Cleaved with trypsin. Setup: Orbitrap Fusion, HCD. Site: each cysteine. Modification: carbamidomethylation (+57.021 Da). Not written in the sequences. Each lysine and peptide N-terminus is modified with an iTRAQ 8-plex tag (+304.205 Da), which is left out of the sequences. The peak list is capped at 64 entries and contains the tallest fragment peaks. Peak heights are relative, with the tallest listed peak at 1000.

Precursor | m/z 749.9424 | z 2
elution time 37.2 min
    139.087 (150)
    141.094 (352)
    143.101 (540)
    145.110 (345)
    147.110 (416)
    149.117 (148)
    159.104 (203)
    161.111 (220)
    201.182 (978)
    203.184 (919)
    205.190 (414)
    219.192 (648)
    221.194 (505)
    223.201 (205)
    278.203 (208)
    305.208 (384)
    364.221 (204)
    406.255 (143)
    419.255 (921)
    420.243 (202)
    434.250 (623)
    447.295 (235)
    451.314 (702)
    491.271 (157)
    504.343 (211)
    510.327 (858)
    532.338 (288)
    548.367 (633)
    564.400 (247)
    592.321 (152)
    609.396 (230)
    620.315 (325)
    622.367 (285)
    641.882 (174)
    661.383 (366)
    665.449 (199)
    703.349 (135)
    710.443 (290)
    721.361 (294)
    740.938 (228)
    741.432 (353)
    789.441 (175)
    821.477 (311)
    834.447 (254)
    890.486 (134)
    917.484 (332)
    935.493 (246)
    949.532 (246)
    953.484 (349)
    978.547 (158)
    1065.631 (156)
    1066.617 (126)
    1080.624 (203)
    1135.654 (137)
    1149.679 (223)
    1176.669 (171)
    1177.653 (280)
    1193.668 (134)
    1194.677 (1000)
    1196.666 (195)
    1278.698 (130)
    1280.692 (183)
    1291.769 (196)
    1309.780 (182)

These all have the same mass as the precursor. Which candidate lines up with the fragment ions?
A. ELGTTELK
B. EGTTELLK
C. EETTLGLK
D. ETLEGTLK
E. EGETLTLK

Best fit: E
Matched b and y ions stand at 5 for A, 7 for B, 5 for C, 7 for D and 10 for E.

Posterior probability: 99%
Assigned peaks: 305.208 is tag ion; 406.255 is a1; 434.250 is b1; 451.314 is y1; 491.271 is b2; 564.400 is y2; 592.321 is a3; 620.315 is b3; 665.449 is y3; 703.349 is b4-H2O; 721.361 is b4; 740.938 is parent-H2O^2+; 741.432 is parent-NH3^2+; 834.447 is b5; 917.484 is b6-H2O; 935.493 is b6; 1065.631 is y7